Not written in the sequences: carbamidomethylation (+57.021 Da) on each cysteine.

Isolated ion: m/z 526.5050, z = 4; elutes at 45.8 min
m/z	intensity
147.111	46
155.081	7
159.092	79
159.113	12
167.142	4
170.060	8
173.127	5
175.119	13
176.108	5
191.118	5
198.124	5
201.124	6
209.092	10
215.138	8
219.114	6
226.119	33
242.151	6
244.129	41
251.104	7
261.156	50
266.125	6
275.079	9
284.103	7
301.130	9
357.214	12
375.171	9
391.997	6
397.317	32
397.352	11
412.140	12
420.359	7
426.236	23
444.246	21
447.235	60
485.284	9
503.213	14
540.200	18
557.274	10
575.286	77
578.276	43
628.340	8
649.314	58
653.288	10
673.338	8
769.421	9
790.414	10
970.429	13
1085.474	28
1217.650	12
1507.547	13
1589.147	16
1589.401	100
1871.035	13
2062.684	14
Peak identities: 159.09 [W immonium]; 575.29 [b5]; 447.24 [y3]; 649.31 [y5]; 261.16 [y2]; 147.11 [y1]; 578.28 [y4]; 244.13 [b2]; 226.12 [b2-H2O]; 426.24 [b4-H2O]; 444.25 [b4]; 540.20 [int CNHQ]; 970.43 [b16-NH3++]; 357.21 [b3]; 412.14 [int CNH]; 557.27 [b5-H2O]; 301.13 [int WN]; 275.08 [int CN]; 201.12 [int LS]; 266.13 [int HQ]; 242.15 [int QI]; 173.13 [int LS-CO]
Peptide call: KDLSMVCNHQIQAMWNK, probability 0.99
Chemical formula: C89H143N27O26S3
Bonds covered: 9 of 16
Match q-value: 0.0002
Observed mass: 2101.991 Da
Order not shown by the fragments: K1-D2, V6-Q12

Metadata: The sample derives from Schistosoma mansoni. Recorded for this sample: material: esophageal fragment; time: adult, 45 days after mouse infection. Protein digestion was performed with trypsin.